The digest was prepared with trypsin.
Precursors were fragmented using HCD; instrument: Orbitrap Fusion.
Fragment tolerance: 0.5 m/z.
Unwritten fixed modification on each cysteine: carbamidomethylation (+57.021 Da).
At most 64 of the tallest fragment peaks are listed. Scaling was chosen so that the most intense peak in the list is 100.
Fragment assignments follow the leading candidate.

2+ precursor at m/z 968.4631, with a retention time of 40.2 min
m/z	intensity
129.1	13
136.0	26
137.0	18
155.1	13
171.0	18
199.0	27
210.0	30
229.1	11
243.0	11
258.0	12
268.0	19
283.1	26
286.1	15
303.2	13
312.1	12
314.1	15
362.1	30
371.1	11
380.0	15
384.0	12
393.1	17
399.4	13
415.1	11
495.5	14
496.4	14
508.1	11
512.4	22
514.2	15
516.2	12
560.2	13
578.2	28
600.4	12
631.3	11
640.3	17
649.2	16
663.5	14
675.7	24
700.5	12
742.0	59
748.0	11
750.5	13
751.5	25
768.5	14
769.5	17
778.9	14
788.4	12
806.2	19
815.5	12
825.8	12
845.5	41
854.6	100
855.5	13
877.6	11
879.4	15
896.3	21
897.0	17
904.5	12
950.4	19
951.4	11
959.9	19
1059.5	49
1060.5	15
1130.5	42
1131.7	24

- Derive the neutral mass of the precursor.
  By the relation M = (m/z − 1.00728) × 2, M is 1934.912 Da.

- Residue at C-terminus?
  It is lysine (K).

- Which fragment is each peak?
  [(854.6, "y14^2"), (1059.5, "y8"), (1130.5, "y9"), (845.5, "y14-18^2"), (136.0, "imm(Y)"), (283.1, "y2"), (512.4, "y4"), (896.3, "y7"), (806.2, "b7"), (393.1, "y3-18"), (640.3, "y5"), (649.2, "a6"), (514.2, "b5"), (879.4, "y7-17"), (1060.5, "y8 isotope"), (768.5, "y6"), (155.1, "y1"), (229.1, "b2")]

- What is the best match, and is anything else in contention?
  LDPTSYEAYQQQTQQK[+8.0142] 99%

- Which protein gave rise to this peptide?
  Casein kinase I homolog 2 (YCK2, P23292), residues 466 to 481.